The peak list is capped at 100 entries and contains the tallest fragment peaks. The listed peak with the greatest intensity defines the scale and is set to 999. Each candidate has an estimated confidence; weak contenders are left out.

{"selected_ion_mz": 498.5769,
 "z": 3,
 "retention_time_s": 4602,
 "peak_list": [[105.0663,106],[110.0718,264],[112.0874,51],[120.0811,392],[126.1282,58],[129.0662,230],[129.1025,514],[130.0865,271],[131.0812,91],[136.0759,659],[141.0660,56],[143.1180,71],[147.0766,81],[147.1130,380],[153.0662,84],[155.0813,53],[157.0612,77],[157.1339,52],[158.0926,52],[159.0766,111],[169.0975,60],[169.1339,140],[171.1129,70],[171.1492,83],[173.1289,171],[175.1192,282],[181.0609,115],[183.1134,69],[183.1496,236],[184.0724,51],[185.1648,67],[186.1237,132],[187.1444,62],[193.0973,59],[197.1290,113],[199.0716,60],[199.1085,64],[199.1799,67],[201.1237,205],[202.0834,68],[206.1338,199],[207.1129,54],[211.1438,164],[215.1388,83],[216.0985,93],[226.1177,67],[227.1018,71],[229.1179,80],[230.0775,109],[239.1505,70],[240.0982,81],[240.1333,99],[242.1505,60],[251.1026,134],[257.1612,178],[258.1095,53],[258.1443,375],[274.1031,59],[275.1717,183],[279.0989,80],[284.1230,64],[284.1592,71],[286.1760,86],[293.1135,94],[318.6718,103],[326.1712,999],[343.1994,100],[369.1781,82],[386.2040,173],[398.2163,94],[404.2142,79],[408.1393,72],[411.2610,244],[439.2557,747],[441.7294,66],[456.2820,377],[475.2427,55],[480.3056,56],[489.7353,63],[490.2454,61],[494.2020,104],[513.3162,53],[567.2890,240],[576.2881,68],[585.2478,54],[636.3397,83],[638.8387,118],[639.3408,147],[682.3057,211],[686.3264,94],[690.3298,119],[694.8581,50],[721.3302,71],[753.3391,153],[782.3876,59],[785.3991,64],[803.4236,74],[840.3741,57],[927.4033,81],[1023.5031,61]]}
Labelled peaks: 175.1192: y1 | 475.2427: y3 | 576.2881: y4 | 690.3298: y5 | 803.4236: y6 | 1023.5031: y8 | 230.0775: b2 | 158.0926: y1-NH3 | 785.3991: y6-H2O | 202.0834: a2 | 110.0718: immonium H | 112.0874: immonium R-NH3 | 136.0759: immonium Y
Sequence: NDLQGYINTHYR
Confidence in the match: 99%
Alternatives: -
Formula: C65H96N20O21; Precursor error: +2.0 ppm; Cleavages seen: 7 of 11; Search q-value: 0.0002; Species: Caenorhabditis elegans; Observed mass: 1492.709 Da

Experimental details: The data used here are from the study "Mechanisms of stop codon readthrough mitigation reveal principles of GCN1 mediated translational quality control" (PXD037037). Organisms in this study: Caenorhabditis elegans and Homo sapiens. Cleaved with trypsin. Fragment spectra were generated by HCD and measured on Q Exactive HF.